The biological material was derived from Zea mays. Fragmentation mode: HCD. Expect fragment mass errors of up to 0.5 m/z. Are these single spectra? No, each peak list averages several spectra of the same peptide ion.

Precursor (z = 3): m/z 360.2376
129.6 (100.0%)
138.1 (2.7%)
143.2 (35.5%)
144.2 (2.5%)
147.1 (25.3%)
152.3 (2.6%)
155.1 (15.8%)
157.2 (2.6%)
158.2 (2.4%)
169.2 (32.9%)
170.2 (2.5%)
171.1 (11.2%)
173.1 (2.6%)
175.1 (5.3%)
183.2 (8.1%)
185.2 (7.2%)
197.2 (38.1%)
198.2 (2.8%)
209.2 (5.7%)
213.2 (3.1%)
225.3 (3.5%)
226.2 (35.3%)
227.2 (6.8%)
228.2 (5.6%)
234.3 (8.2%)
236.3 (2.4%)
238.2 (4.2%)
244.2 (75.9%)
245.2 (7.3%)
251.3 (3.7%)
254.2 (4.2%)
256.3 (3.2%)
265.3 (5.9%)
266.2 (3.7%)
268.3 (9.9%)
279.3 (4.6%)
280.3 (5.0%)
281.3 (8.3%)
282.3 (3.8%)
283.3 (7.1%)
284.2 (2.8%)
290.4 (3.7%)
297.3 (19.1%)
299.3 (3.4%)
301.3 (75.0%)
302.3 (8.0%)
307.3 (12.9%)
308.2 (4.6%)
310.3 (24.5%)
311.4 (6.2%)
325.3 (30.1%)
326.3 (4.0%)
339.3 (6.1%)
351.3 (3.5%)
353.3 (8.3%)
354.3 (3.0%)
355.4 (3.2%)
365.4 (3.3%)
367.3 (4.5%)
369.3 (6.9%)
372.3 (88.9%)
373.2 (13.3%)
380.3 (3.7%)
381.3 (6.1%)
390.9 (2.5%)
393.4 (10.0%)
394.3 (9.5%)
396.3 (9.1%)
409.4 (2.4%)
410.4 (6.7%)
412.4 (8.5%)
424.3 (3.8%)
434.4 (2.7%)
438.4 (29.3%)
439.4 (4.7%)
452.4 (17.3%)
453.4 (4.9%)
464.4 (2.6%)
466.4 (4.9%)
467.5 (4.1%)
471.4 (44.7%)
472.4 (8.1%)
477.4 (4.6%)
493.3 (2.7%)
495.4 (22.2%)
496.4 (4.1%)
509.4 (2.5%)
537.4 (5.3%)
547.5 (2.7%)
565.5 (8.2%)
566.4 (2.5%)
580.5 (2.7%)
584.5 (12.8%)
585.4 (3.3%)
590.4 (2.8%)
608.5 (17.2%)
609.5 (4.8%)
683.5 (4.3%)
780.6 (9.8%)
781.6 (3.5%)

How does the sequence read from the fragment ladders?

The neutral mass of the precursor (m/z 360.2376, 3+) is 1077.691 Da.

y series read C-terminus first; origin at water plus a proton (19.018):
y1 147.1: +128.1 = K/Q
y2 244.2: +97.1 = P
y3 301.3: +57.1 = G
y4 372.3: +71.0 = A
y5 471.4: +99.1 = V
y6 584.5: +113.1 = L/I
y7 683.5: +99.0 = V
y8 780.6: +97.1 = P
The last y ion falls 298.1 short of MH+, which corresponds to a gap, left open

b ions, from the N-terminus, starting at a proton (1.007):
b2 171.1: +170.1 = possibly A + V, or G + L/I (order not shown)
b3 299.3: +128.2 = K/Q
b4 396.3: +97.0 = P
b5 495.4: +99.1 = V
b6 608.5: +113.1 = L/I

Result: [gap 170.1](K/Q)PVLVAGP(K/Q), incomplete where a mass is shown. L is written for L/I.

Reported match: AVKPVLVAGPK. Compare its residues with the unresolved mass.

170.1 Da is AV, whose residues add up to 170.106.
Whole peptide: calculated 1077.691 Da, measured 1077.691.

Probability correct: 99%
Assignments: 147.1: y(1); 244.2: y(2); 301.3: y(3); 372.3: y(4); 471.4: y(5); 584.5: y(6); 683.5: y(7); 780.6: y(8); 171.1: b(2); 299.3: b(3); 396.3: b(4); 495.4: b(5); 608.5: b(6); 226.2: y(2)-H2O; 281.3: b(3)-H2O; 143.2: a(2); 373.2: y(4) iso1; 472.4: y(5) iso1; 496.4: b(5) iso1; 585.4: y(6) iso1; 609.5: b(6) iso1; 781.6: y(8) iso1